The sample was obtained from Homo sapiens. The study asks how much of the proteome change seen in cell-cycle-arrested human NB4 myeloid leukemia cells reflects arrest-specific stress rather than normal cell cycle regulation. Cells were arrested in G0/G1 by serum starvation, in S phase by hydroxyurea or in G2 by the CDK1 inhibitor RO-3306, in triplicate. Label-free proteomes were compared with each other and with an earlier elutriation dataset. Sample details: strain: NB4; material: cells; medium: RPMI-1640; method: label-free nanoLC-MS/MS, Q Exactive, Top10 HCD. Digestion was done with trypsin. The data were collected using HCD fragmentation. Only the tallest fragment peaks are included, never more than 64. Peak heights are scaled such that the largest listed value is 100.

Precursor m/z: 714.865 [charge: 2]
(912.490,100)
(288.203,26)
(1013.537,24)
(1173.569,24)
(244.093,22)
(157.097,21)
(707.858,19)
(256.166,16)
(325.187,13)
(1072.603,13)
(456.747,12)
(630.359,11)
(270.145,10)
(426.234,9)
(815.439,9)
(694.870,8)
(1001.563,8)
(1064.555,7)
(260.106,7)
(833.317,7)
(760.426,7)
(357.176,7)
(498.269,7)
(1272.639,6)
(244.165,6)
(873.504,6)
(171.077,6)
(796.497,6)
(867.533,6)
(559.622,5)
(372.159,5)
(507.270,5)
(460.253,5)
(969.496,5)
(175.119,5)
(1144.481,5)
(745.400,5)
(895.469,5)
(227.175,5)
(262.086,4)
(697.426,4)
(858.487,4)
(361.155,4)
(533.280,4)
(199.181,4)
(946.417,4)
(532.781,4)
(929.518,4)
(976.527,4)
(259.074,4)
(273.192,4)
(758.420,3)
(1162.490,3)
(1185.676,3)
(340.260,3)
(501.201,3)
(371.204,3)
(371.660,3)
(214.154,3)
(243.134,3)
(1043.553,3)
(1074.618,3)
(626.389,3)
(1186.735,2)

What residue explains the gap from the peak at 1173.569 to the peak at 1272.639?
The gap equals 99.070 and corresponds to valine (V), which has a residue mass of 99.068.

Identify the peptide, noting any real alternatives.
[Carbamyl]-IVC[Carbamidomethyl]TPGQGLGDLR
How sure: 99%
Not ruled out: none

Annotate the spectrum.
175.119 is y1, 288.203 is y2, 460.253 is y4, 630.359 is y6, 758.420 is y7, 815.439 is y8, 912.490 is y9, 456.747 is y9²⁺, 1013.537 is y10, 507.270 is y10²⁺, 1173.569 is y11, 1272.639 is y12, 157.097 is b1, 256.166 is b2, 895.469 is y9-NH3, 498.269 is y10-H2O²⁺, 260.106 is internal VC[Carbamidomethyl], 262.086 is internal C[Carbamidomethyl]T, 361.155 is internal VC[Carbamidomethyl]T

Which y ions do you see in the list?
y1, y2, y4, y6, y7, y8, y9, y10, y11 and y12.

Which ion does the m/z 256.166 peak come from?
mz=256.166; ion=b2; description=the first 2 residues (IV), charge 1+